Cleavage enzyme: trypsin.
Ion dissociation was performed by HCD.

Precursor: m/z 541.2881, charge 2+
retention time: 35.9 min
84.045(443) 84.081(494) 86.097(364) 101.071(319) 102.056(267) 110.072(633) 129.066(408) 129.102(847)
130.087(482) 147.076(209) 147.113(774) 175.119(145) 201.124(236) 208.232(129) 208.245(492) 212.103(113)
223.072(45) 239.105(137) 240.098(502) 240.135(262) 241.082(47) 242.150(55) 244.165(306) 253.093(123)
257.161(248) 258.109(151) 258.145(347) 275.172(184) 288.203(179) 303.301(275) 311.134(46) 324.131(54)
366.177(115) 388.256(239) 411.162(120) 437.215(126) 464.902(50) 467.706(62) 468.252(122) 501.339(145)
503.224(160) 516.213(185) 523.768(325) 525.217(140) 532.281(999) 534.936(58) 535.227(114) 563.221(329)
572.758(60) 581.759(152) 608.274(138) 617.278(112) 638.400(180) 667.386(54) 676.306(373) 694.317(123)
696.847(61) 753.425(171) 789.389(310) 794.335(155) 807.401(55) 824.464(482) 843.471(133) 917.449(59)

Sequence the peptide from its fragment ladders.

Precursor record: m/z 541.2881 | charge 2+ | neutral mass 1080.562 Da.

The y-ion series, read from the C-terminus, with a start of 19.018 (water plus a proton):
y1 147.113: +128.095 = K
y2 275.172: +128.059 = Q
y3 388.256: +113.084 = L/I
y4 501.339: +113.083 = L/I
y5 638.400: +137.061 = H
y6 753.425: +115.025 = D
y7 824.464: +71.039 = A
Step from the last y ion to MH+: 257.10 = tentatively A + W, or E + Q, order unknown

The b series is read from the N-terminus and starts from a proton (1.007):
b2 258.109: +257.102 = tentatively A + W, or E + Q, order unknown
b? 694.317: +436.208 = residues not identified by this step
b? 807.401: +113.084 = L/I
From the last b ion to the whole peptide (MH+ - H2O): 256.16 = tentatively K + Q, order unknown

Reading, N- to C-terminus: [257.102 Da]ADHLLQK (unresolved stretches are given as masses). L = Leu or Ile.

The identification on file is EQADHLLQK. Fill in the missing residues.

257.102 = EQ (calculated 257.101)
Whole peptide: calculated 1080.556 Da, measured 1080.562.

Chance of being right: 0.99
Annotation:
84.045  imm E-H2O
84.081  imm K-NH3
86.097  imm L/I
101.071  imm Q
102.056  a1+
110.072  imm H
129.102  y1-H2O+
130.087  y1-NH3+
147.113  y1+
240.098  b2-H2O+
241.082  b2-NH3+
242.150  internal-LQ
253.093  internal-DH
257.161  y2-H2O+
258.109  b2+
258.145  y2-NH3+
275.172  y2+
311.134  b3-H2O+
324.131  internal-ADH
366.177  internal-DHL
388.256  y3+
437.215  internal-ADHL
468.252  y8-NH3++
501.339  y4+
532.281  p-H2O++
563.221  b5-H2O+
638.400  y5+
676.306  b6-H2O+
694.317  b6+
753.425  y6+
789.389  b7-H2O+
807.401  b7+
824.464  y7+
917.449  b8-H2O+